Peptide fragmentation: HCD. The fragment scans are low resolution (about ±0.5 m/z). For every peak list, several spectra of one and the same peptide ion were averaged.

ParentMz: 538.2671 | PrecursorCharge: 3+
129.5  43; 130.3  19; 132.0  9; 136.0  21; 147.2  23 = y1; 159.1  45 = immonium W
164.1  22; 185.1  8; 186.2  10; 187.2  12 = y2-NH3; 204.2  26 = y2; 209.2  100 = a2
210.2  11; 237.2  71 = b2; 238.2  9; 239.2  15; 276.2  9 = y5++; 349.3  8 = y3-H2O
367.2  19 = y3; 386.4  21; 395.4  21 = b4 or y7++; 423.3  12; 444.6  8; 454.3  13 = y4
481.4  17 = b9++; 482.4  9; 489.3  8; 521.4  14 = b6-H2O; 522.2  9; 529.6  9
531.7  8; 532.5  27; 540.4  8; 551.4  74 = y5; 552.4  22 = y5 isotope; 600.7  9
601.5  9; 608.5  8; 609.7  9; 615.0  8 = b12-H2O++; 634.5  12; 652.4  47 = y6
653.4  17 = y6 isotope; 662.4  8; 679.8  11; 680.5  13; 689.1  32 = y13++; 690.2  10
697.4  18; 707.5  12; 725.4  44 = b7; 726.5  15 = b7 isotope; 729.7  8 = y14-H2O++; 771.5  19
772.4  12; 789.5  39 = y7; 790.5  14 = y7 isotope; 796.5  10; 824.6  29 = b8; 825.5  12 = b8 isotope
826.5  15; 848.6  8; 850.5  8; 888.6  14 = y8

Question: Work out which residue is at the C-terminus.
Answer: The residue is lysine (K).

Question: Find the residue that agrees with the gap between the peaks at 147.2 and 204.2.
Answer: Here the gap is 57.0, a match for glycine (G) with its residue mass of 57.0.

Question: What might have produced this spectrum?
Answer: HVSASGWVHTPSYGK 99%

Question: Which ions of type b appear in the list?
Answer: b2, b7, b8 and b9.

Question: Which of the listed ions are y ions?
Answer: y1, y2, y3, y4, y5, y6, y7, y8 and y13.

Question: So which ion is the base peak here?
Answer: m/z 209.2 is labelled a2, which refers to the first 2 residues (HV), charge 1+, minus CO.